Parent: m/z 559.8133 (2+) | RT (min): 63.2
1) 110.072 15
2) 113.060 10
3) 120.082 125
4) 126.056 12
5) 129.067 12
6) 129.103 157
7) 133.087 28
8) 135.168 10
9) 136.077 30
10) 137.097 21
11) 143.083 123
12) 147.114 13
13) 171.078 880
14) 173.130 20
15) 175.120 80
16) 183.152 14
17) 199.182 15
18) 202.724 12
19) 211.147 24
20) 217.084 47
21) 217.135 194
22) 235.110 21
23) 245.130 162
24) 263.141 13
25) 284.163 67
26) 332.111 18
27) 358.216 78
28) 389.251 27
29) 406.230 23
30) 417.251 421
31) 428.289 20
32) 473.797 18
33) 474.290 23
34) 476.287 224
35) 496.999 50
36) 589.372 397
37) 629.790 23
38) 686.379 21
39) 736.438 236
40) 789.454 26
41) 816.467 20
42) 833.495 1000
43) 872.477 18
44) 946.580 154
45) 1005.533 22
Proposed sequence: [Carbamyl]-Q[Deamidated]LPFLSTLR, probable, 85%; alternatively [Carbamyl]-QLPFLSTLR with an M+1 precursor, outside chance, 5%
Deamidation and a 13C precursor both add about 1 Da.
Modifications: carbamylation on the N-terminus and deamidation on Q1
Error: -1.0 ppm
Cleavages seen: 7 of 8
Source protein: Spermatogenesis-associated protein 20 (SPATA20, Q8TB22)
Residues: 746-754
Organism: Homo sapiens
Order not fixed by the main ion series: T7-L8
Labelled peaks under the best match: 120.082 immonium F | 175.120 y1 | 183.152 int LP-CO | 211.147 int LP | 217.135 int PF-CO | 245.130 int PF | 358.216 int LPF | 389.251 y3 | 417.251 y7++ | 473.797 y8++ | 476.287 y4 | 589.372 y5 | 736.438 y6 | 816.467 y7-NH3 | 833.495 y7 | 946.580 y8

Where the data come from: Sample: Homo sapiens. Digested with trypsin. Which fragmentation method? HCD.